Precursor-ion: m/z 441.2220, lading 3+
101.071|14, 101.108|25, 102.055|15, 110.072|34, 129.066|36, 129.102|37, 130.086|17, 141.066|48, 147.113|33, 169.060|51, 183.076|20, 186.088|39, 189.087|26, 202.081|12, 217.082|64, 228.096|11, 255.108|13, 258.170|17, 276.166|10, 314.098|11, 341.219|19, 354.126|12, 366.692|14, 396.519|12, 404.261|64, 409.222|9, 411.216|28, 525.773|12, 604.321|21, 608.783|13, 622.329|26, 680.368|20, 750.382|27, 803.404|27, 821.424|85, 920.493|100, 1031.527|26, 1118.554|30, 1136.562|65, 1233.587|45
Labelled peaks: [(147.113, "y1 +K"), (404.261, "y3 +RT"), (622.329, "y4 +W(diox)"), (750.382, "y5 +Q"), (821.424, "y6 +A"), (411.216, "y6^2+"), (920.493, "y7 +V"), (1136.562, "y9 +SE"), (186.088, "b2 +AN"), (129.102, "y1-H2O"), (130.086, "y1-NH3"), (604.321, "y4-H2O"), (366.692, "y5-H2O^2+"), (803.404, "y6-H2O"), (1031.527, "y8-H2O"), (1118.554, "y9-H2O"), (1233.587, "y10-NH3"), (169.060, "b2-NH3"), (255.108, "b3-H2O"), (189.087, "int. SE-CO"), (202.081, "int. NS"), (217.082, "int. SE"), (101.071, "Q immonium"), (101.108, "K immonium"), (102.055, "E immonium")]
Peptide call: ANSEVAQW(diox)RTK (probable)
Modified residues: dioxidation on W8 | Theoretical neutral mass: 1320.6422 Da | Precursor error: +1.5 ppm | Intensity explained: 76% | Residues the ladder does not order: A1-N2, S3-E4, R9-T10

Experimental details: The specimen is from Danio rerio. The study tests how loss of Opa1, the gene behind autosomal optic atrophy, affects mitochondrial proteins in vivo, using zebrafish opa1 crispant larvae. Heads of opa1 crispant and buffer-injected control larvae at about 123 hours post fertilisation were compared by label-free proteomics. Experimental condition: material: larval heads. For digestion, trypsin was used. Note that the instrument was Q Exactive. The peak lists were processed by MaxQuant, which moves fragments of known charge to their 1+ m/z.